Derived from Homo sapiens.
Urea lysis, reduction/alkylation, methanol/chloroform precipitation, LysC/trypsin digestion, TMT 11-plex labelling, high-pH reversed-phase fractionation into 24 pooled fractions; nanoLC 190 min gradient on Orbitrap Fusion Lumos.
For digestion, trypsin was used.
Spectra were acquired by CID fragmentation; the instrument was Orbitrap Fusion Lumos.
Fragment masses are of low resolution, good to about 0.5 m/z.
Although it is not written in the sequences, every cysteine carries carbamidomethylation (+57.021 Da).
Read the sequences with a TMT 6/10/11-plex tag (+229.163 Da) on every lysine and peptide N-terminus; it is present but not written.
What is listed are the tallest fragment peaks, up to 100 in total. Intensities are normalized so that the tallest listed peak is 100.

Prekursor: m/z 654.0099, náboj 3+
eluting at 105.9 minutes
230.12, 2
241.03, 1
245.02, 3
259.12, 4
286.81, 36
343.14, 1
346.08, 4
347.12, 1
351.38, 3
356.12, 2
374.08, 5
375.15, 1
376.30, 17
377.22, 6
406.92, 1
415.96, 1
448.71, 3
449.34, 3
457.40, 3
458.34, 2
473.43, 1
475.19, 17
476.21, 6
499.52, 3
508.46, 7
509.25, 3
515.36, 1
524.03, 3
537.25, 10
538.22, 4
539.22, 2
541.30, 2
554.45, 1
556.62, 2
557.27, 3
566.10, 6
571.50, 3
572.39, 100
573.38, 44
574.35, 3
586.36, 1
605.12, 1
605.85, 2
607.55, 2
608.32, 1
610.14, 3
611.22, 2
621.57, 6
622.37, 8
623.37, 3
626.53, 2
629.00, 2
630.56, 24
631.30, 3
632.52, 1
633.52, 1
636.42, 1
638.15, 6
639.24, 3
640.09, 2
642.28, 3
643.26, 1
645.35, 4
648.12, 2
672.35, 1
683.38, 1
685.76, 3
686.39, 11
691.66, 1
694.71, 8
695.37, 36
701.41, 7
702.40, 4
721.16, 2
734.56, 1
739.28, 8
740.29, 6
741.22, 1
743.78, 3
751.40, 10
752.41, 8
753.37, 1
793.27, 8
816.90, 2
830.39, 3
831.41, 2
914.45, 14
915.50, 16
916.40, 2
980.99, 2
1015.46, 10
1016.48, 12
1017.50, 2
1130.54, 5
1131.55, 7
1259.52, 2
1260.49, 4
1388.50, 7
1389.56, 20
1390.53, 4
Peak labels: 376.30 is y1 +K; 475.19 is y2 +V; 572.39 is y3 +P; 286.81 is y3++; 701.41 is y4 +E; 351.38 is y4++; 830.39 is y5 +E; 537.25 is b2 +CF; 751.40 is b4 +IT; 914.45 is b5 +Y; 1015.46 is b6 +T; 508.46 is b6++; 1130.54 is b7 +D; 1259.52 is b8 +E; 630.56 is b8++; 1388.50 is b9 +E; 694.71 is b9++; 457.40 is y2-H2O; 685.76 is b9-H2O++; 622.37 is a3; 377.22 is y1 iso1; 476.21 is y2 iso1; 538.22 is b2 iso1; 573.38 is y3 iso1
Shortlist: {"CFITYTDEEPVK": 0.99}
Modifications: only the fixed ones; Share of listed intensity explained: 55%; Backbone bonds with an ion: 9 of 11; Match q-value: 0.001; Precursor neutral mass: 1959.008 Da; Specificity: one end was not made by the enzyme; Order not fixed by the main ion series: C1-F2, I3-T4